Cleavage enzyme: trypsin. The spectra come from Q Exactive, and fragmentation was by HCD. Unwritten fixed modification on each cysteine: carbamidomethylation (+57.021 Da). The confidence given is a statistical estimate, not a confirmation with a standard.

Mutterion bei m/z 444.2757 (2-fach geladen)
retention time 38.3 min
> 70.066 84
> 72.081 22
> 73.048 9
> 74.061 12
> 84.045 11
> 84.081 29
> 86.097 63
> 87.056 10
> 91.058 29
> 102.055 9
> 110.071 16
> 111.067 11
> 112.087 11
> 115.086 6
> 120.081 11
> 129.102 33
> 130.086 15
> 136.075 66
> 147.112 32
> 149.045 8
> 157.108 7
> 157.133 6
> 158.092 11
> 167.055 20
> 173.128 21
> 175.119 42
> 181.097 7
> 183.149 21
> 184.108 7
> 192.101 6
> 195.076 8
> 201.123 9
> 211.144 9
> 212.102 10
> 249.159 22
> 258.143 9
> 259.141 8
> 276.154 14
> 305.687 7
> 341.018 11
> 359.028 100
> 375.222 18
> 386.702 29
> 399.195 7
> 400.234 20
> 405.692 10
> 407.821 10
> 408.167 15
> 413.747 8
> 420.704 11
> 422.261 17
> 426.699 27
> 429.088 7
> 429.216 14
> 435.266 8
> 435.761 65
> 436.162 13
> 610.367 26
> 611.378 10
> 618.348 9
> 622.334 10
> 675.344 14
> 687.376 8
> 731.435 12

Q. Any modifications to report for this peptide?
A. No, none to report.

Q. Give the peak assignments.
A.
175.119: y1+ +R
618.348: y5+
731.435: y6+ +L
157.108: y1-H2O+
158.092: y1-NH3+
259.141: y2-NH3+
435.266: prec-H2O++
435.761: prec-NH3++
74.061: immonium T
84.045: immonium Q-NH3
86.097: immonium L/I
112.087: immonium R-NH3

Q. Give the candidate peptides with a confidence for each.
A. RLQITTR (very likely)

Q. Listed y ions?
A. y1, y5 and y6.

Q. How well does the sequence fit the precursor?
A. With a calculated m/z of 444.2747, the error comes to +2.2 ppm.